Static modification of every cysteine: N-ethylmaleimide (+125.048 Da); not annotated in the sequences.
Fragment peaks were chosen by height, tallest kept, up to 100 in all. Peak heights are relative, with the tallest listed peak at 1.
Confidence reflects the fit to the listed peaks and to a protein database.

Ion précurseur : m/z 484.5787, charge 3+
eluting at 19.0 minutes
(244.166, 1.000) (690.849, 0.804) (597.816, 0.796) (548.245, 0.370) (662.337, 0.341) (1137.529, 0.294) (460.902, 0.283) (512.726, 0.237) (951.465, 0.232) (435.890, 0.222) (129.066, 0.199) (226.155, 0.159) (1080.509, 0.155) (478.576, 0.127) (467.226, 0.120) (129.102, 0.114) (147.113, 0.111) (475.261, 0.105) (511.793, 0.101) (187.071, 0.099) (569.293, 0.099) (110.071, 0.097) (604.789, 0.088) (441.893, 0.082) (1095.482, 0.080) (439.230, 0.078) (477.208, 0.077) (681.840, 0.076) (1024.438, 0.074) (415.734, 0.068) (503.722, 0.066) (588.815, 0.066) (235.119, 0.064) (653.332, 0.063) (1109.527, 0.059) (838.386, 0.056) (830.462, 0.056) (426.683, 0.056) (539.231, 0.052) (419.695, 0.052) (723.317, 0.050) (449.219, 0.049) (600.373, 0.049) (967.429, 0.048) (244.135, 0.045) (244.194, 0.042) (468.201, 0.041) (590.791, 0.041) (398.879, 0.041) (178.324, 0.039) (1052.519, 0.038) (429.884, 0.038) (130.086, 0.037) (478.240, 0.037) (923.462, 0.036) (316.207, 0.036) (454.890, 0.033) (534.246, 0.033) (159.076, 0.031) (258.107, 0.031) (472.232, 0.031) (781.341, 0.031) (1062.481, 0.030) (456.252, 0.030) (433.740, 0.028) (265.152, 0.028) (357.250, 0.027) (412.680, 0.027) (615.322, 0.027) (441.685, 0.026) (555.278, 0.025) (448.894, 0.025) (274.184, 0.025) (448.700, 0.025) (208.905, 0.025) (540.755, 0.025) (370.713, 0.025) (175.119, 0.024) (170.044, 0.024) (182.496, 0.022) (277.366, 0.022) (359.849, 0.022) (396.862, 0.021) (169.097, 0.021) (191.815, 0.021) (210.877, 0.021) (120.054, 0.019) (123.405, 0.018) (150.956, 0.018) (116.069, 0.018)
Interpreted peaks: 244.166 y2, 690.849 y13++, 597.816 y11++, 548.245 b11++, 662.337 y12++, 460.902 y13+++, 512.726 b10++, 129.066 b2, 226.155 y2-H2O, 478.576 prec-H2O+++, 129.102 y1-H2O, 147.113 y1, 511.793 y9++, 187.071 internal-GE, 110.071 imm(H), 604.789 b12++, 441.893 y12+++, 1095.482 b11, 477.208 b9++, 681.840 y13-H2O++, 1024.438 b10, 503.722 b10-H2O++, 588.815 y11-H2O++, 653.332 y12-H2O++, 426.683 b8++, 723.317 b7, 600.373 y6, 468.201 b9-H2O++, 398.879 y11+++, 130.086 y1-NH3, 159.076 internal-GE-CO, 258.107 b3, 433.740 y8++, 357.250 y3
Possible sequences:
- AGEGDRHETAAIPK (0.99)
Mods: none
Precursor error: -1.5 ppm
Explained intensity: 67%
Cleavages seen: 12 of 13
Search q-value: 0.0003
Neutral mass: 1450.714 Da

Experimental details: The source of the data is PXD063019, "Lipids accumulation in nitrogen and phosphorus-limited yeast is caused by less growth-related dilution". The study's record names Yarrowia lipolytica and Rhodotorula toruloides. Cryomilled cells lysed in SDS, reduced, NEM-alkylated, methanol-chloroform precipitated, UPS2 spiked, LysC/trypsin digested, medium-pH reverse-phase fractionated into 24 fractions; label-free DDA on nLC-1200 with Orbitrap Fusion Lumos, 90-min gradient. Conditions of this sample: strain: IFO0880; material: cells; method: label-free data-dependent acquisition, Orbitrap Fusion Lumos. Peptides were produced with trypsin as the protease. Peptide fragmentation: HCD.